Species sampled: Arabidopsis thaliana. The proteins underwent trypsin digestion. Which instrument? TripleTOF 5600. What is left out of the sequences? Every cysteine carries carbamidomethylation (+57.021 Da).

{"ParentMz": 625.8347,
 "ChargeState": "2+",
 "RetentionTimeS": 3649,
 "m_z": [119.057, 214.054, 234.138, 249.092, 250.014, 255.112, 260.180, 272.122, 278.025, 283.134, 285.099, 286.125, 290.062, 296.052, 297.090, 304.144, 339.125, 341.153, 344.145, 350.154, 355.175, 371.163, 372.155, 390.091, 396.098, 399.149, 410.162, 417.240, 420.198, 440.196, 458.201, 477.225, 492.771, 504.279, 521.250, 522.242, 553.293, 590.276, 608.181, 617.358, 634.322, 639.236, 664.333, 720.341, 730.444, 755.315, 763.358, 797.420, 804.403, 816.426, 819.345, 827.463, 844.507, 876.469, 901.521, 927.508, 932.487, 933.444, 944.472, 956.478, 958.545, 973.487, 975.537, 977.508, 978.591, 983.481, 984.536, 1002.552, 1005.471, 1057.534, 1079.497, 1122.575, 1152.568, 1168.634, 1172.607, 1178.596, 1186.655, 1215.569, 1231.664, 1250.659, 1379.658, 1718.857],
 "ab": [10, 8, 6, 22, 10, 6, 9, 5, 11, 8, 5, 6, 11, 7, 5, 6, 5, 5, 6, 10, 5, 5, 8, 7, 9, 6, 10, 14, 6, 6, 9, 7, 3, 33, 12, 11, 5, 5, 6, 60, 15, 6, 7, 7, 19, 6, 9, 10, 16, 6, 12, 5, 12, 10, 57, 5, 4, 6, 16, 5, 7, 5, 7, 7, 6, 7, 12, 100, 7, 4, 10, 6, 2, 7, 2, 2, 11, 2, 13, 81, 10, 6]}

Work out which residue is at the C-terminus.
R, arginine.

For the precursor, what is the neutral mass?
1249.655 Da, where the mass equals 2 times (m/z − 1.00728).

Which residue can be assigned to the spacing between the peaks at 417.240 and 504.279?
The spacing of 87.039 matches serine (S), whose residue mass is 87.032.

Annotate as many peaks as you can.
  417.240 y3 +LER
  504.279 y4 +S
  617.358 y5 +L
  730.444 y6 +I
  901.521 y8 +GN
  1002.552 y9 +T
  249.092 b2 +TM[Oxidation]
  827.463 y7-NH3
  984.536 y9-H2O
  492.771 y9-H2O^2

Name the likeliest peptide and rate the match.
#1 TM[Oxidation]TGNILSLER (near certain, 99%)

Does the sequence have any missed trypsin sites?
None present.

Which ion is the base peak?
The peak at m/z 1002.552 is the ion y9, which here means the last 9 residues (TGNILSLER), charge 1+.

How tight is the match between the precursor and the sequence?
That is an error of +16.9 ppm, since the calculated m/z is 625.8241.

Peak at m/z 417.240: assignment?
The m/z 417.240 peak is y3, meaning the last 3 residues (LER), charge 1+.